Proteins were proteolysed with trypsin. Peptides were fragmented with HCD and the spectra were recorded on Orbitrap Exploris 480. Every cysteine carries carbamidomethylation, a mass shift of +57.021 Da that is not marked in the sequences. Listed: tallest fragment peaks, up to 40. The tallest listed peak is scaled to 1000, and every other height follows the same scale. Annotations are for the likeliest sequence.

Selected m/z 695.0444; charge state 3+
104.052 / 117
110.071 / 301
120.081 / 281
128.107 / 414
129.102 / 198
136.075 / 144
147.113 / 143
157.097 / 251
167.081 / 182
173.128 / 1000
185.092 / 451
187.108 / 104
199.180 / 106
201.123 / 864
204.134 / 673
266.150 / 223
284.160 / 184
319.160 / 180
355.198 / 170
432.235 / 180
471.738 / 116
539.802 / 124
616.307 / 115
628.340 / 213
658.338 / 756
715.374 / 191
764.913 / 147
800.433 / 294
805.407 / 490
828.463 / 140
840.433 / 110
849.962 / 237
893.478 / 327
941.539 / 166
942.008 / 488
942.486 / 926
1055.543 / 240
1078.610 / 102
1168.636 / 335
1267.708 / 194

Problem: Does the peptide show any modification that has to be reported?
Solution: No, none to report.

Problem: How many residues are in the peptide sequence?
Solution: A total of 19 residues.

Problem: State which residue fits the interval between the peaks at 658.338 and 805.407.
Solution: Taking the difference yields 147.069, in agreement with phenylalanine (F), residue mass 147.068.

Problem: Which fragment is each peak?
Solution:
| m/z | ion |
|---|---|
| 147.113 | y1 |
| 204.134 | y2 |
| 319.160 | y3 |
| 658.338 | y6 |
| 805.407 | y7 |
| 471.738 | y8++ |
| 1055.543 | y9 |
| 1168.636 | y10 |
| 1267.708 | y11 |
| 764.913 | y13++ |
| 800.433 | y14++ |
| 849.962 | y15++ |
| 893.478 | y16++ |
| 942.008 | y17++ |
| 628.340 | y17+++ |
| 201.123 | b2 |
| 129.102 | y1-H2O |
| 187.108 | y2-NH3 |
| 173.128 | a2 |
| 157.097 | int PS-CO |
| 167.081 | int PS-H2O |
| 185.092 | int PS |
| 266.150 | int PSV-H2O |
| 284.160 | int PSV |
| 355.198 | int PSVA |
| 616.307 | int PSVANF |
| 110.071 | imm. H |
| 120.081 | imm. F |

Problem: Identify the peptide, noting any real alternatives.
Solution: VTPSVANFVLIHFPEIDGK, probability 99%